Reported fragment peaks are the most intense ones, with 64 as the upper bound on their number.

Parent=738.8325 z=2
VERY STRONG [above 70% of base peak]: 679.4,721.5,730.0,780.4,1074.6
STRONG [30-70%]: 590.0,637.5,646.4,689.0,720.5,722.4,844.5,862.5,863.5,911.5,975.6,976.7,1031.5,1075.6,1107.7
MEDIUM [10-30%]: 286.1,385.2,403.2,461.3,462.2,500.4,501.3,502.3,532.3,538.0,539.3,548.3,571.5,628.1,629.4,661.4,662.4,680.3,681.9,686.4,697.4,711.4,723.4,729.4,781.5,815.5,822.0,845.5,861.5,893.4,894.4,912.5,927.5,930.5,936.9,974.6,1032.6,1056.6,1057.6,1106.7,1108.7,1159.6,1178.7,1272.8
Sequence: MATVYMTFENNR
How sure: firm
PTMs: none
Formula: C63H97N17O20S2
Theoretical neutral mass: 1475.6537 Da
Error: -2.2 ppm
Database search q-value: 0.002
Source protein: Spore germination protein Q (HNR31_001189, A0A7W0BZS3)
Protein positions: 101-112
Species: Thermaerobacillus caldiproteolyticus
Neutral mass: 1475.650 Da
Matched peaks:
b3-H2O: 286.1
b4-H2O or y3-H2O: 385.2
y3 or b4: 403.2
y4: 532.3
y8^2+: 538.0
b5-H2O: 548.3
y5-H2O: 661.4
y5-NH3: 662.4
y5: 679.4
y5 13C: 680.3
b6: 697.4
p-H2O^2+: 730.0
y6: 780.4
y6 13C: 781.5
y7-H2O: 893.4
y7: 911.5
y7 13C: 912.5
b8-H2O: 927.5
b9-H2O or y8-H2O: 1056.6
y8: 1074.6
y8 13C: 1075.6

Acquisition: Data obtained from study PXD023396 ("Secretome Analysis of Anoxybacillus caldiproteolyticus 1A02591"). Origin (species): Thermaerobacillus caldiproteolyticus. Recorded for this sample: strain: 1A02591; material: culture supernatant (secretome); medium: casein medium (0.3% casein, 0.2% yeast extract, artificial seawater, pH 7.5); time: 12 h growth at 55°C; extract: TCA/acetone precipitated proteins, trypsin digest; genome: JAEILW000000000. Digest: trypsin. The spectra come from LTQ Orbitrap Elite, and fragmentation was by CID. Fragment tolerance: 0.5 m/z.